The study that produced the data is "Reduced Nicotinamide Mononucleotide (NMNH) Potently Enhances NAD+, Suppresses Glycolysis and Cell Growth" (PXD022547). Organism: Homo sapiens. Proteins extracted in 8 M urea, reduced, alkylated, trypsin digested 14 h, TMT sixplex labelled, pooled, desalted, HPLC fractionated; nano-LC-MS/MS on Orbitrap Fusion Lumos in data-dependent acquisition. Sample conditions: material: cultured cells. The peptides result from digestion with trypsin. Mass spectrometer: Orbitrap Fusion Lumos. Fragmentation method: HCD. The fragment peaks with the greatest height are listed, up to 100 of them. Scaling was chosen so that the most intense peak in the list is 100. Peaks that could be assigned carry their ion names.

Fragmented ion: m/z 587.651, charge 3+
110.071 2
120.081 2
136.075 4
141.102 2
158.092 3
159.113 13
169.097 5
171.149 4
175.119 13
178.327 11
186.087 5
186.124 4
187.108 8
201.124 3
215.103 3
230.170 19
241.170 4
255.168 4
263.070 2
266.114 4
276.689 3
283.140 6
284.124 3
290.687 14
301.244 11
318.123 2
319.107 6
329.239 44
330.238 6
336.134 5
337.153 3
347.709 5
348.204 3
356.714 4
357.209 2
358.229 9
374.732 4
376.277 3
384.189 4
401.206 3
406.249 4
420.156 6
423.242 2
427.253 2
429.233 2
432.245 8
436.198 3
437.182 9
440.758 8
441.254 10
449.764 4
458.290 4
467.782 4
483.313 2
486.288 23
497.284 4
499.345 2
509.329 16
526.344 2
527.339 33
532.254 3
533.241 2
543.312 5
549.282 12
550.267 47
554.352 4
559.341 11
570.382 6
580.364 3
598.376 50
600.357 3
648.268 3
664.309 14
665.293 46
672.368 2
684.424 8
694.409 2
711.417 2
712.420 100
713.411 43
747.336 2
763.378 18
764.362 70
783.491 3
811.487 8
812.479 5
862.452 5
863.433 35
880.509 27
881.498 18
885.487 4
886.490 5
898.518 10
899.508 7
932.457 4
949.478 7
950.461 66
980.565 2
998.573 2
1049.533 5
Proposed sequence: not identified
Observed mass: 1759.931 Da